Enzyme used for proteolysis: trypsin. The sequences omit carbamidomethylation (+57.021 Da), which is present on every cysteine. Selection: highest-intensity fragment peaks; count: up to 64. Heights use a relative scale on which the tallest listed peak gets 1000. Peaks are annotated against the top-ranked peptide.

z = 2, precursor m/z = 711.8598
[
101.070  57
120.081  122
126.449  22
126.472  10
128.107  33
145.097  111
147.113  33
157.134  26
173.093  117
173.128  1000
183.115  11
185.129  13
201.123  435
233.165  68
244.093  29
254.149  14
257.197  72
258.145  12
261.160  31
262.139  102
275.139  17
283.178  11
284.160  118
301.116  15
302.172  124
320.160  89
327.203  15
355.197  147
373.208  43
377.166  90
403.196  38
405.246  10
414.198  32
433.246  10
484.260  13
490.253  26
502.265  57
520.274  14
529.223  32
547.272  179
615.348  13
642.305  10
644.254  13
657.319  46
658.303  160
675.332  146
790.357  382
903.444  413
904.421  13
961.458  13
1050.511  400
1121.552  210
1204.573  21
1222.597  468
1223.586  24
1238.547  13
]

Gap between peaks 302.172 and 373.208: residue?
The separation is 71.036, consistent with alanine (A) at residue mass 71.037.

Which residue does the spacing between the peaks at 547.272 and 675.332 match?
Spacing 128.060 -> glutamine (Q), residue mass 128.059.

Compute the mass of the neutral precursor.
(m/z − 1.00728) × 2 = 1421.705 Da.

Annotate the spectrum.
y1 +K = 147.113 | y2 +D = 262.139 | y3 +D = 377.166 | y4 +L = 490.253 | y5 +G = 547.272 | y6 +Q = 675.332 | y7 +D = 790.357 | y8 +I = 903.444 | y9 +F = 1050.511 | y10 +A = 1121.552 | y11 +T = 1222.597 | b2 +TV = 201.123 | b3 +T = 302.172 | b4 +A = 373.208 | b5 +F = 520.274 | y6-H2O = 657.319 | y6-NH3 = 658.303 | y11-H2O = 1204.573 | b2-H2O = 183.115 | b3-H2O = 284.160 | b4-H2O = 355.197 | b5-H2O = 502.265 | b6-H2O = 615.348 | a2 = 173.128 | internal TA-CO = 145.097 | internal TA = 173.093 | internal FI-CO = 233.165 | internal DQ = 244.093 | internal FI = 261.160 | internal DQG = 301.116 | internal TAF = 320.160 | internal IDQG = 414.198 | internal TAFI = 433.246 | immonium Q = 101.070 | immonium F = 120.081

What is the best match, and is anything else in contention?
TVTAFIDQGLDDK
Assignment confidence: 99%

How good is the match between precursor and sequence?
Since the calculated m/z is 711.8592, the error works out to +0.9 ppm.